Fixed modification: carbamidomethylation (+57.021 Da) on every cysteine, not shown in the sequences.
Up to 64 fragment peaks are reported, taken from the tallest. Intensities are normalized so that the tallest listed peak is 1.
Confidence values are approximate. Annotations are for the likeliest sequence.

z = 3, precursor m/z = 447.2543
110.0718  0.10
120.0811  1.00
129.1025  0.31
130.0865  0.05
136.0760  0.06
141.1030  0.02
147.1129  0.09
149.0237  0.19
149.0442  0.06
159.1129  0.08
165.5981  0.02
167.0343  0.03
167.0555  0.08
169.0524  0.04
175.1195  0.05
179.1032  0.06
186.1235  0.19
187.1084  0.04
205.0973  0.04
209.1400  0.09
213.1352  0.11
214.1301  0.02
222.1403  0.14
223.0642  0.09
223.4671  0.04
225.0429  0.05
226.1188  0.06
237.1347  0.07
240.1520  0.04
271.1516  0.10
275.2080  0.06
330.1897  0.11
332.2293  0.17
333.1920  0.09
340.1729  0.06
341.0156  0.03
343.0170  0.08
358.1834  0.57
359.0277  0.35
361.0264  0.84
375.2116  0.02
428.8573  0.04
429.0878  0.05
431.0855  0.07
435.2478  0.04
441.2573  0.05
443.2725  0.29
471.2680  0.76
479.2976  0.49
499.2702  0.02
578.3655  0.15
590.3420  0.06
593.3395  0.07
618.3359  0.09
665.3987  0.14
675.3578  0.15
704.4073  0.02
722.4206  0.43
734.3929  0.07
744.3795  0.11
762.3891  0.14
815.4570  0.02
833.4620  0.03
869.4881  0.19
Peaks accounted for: y1 at 147.1129, y2 at 275.2080, y3 at 332.2293, y4 at 479.2976, y4++ at 240.1520, y5 at 578.3655, y6 at 665.3987, y7 at 722.4206, y8 at 869.4881, y8++ at 435.2478, b2 at 271.1516, b3 at 358.1834, b4 at 471.2680, b5 at 618.3359, b6 at 675.3578, b7 at 762.3891, y1-H2O at 129.1025, y1-NH3 at 130.0865, y7-H2O at 704.4073, b3-H2O at 340.1729, b7-H2O at 744.3795, a3 at 330.1897, a4 at 443.2725, a5 at 590.3420, a7 at 734.3929, internal SV-CO at 159.1129, internal GK at 186.1235, internal SV at 187.1084, internal FG at 205.0973, internal FGK at 333.1920, Imm-F at 120.0811
Shortlist:
* RNSIFGSVFGKK	confident
Mods: none
Molecular formula: C61H98N18O16
Mass error: +0.2 ppm
Matched intensity: 67%
Precursor neutral mass: 1338.741 Da
Order not fixed by the main ion series: R1-N2

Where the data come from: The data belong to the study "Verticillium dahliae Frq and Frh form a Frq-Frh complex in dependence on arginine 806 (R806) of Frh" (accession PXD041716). Taxonomy: Verticillium dahliae JR2. Proteolytic enzyme: trypsin. Note that the instrument was Q Exactive HF. Fragment peaks have been charge-reduced to 1+ wherever their charge could be determined.